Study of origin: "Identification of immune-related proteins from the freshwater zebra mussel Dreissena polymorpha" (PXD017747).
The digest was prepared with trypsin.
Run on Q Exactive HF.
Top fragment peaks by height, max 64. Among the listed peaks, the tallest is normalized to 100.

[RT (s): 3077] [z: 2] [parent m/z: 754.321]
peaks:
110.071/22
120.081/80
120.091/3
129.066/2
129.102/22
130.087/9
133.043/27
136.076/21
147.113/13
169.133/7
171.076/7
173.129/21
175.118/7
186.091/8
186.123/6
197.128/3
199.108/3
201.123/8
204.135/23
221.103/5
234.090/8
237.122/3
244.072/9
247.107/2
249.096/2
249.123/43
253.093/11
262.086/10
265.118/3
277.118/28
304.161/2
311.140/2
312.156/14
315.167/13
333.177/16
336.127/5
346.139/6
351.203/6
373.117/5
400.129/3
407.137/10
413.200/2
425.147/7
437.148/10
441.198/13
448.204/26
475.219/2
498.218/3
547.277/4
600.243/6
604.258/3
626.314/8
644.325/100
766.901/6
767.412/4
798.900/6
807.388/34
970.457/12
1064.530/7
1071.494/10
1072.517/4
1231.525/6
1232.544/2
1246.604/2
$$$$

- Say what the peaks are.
  120.081 = immonium F | 129.102 = y1-18 | 130.087 = y1-17 | 133.043 = immonium C(cam) | 136.076 = immonium Y | 147.113 = y1 | 169.133 = int PV-28 | 186.123 = y2-18 | 197.128 = int PV | 204.135 = y2 | 234.090 = int C(cam)T-28 | 237.122 = int TY-28 | 247.107 = int TY-18 | 249.123 = a2 | 262.086 = int C(cam)T | 265.118 = int TY | 277.118 = b2 | 312.156 = int PVD | 315.167 = y3-18 | 333.177 = y3 | 407.137 = int C(cam)TY-18 | 425.147 = int C(cam)TY | 437.148 = b3 | 441.198 = int PVDE | 448.204 = y4 | 475.219 = int YPVD | 498.218 = int PVDEG | 547.277 = y5 | 626.314 = y6-18 | 644.325 = y6 | 807.388 = y7 | 970.457 = y8 | 1071.494 = y9 | 1231.525 = y10

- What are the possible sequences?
  FEC(cam)TYYPVDEGK
Certainty: 0.90